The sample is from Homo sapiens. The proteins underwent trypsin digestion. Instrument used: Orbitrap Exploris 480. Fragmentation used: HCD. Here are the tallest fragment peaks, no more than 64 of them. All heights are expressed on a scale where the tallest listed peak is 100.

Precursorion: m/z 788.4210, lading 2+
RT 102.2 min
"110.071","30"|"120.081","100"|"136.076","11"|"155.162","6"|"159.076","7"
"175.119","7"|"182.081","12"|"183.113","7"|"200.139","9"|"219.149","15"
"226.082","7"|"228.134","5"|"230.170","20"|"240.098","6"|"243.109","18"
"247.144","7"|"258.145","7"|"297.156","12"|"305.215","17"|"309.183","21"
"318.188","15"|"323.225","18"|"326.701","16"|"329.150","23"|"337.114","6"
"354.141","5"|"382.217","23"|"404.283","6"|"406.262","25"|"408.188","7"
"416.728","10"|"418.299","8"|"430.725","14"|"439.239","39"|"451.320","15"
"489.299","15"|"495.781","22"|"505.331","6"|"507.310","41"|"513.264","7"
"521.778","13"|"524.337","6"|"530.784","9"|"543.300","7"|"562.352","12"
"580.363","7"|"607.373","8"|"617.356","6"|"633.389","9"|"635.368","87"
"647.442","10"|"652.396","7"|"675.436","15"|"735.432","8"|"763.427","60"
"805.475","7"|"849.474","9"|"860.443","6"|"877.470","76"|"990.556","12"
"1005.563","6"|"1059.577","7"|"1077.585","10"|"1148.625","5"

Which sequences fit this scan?
[TMTpro]-TTQQNISAVFY
How sure: high, 99%

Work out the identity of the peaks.
182.08 is y1, 329.15 is y2, 406.26 is b1, 507.31 is b2, 635.37 is b3, 763.43 is b4, 877.47 is b5, 990.56 is b6, 1077.59 is b7, 1148.63 is b8, 489.30 is b2-H2O, 617.36 is b3-H2O, 860.44 is b5-NH3, 1059.58 is b7-H2O, 607.37 is a3, 735.43 is a4, 849.47 is a5, 159.08 is SA internal, 200.14 is NI-CO internal, 219.15 is VF-CO internal, 228.13 is NI internal, 243.11 is QN internal, 247.14 is VF internal, 258.15 is SAV internal, 120.08 is imm F, 136.08 is imm Y, 305.22 is tag ion

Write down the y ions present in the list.
y1 and y2.

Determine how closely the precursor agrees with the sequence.
That is an error of +0.6 ppm, since the calculated m/z is 788.4205.

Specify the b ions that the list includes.
b1, b2, b3, b4, b5, b6, b7 and b8.

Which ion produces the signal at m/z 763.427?
mz=763.427; ion=b4; description=the first 4 residues (TTQQ), charge 1+